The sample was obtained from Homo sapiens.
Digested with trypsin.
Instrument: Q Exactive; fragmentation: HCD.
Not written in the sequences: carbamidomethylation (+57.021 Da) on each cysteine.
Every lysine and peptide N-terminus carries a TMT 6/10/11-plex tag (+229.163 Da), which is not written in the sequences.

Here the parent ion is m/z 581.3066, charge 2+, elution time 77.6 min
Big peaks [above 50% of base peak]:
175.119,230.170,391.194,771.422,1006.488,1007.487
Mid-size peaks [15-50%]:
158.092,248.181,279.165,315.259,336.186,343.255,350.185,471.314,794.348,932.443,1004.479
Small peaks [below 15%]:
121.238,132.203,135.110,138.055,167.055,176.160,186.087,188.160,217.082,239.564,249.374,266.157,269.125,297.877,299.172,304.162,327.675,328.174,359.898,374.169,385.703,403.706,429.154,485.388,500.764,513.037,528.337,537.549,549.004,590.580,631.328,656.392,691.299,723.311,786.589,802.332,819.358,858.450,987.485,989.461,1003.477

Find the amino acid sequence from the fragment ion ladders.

The neutral mass calculated from the precursor m/z 581.3066 and charge 2+ is 1160.599 Da.

Reading from the C-terminal end, the y series starts at water plus a proton (19.018):
y1 175.119: +156.101 = R
y2 304.162: +129.043 = E
y3 391.194: +87.032 = S
y(n) 691.299: +300.105 = a gap that could be H + Y, or N + W
y(n) 819.358: +128.059 = Q
From: last y ion; to: whole peptide (MH+); difference: 342.25 = L/I with the terminal +229.16

b ladder, read from the N-terminal end, beginning with a proton (1.007):
b1 343.255: +342.248 = L/I with the terminal +229.16
b2 471.314: +128.059 = Q
b3 528.337: +57.023 = G
b4 656.392: +128.055 = Q
b5 771.422: +115.030 = D
b6 858.450: +87.028 = S
b7 987.485: +129.035 = E
Beyond the last b ion, up to the whole peptide (MH+, less water): 156.11 = R

The peptide matched here is LQGQDSER; its mass is calculated as 1160.599 Da. The steps do not tell L from I, so the letters chosen there are not shown by the ladders.

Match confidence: high
Matched peaks:
y1+ +R: 175.119
y2+ +E: 304.162
y3+ +S: 391.194
y6+ +GQD: 691.299
y7+ +Q: 819.358
b1+ +L: 343.255
b2+ +Q: 471.314
b3+ +G: 528.337
b4+ +Q: 656.392
b5+ +D: 771.422
b6+ +S: 858.450
b7+ +E: 987.485
y1-NH3+: 158.092
y3-NH3+: 374.169
y7-NH3+: 802.332
a1+: 315.259
int(QG): 186.087
int(SE): 217.082
whole tag: 230.170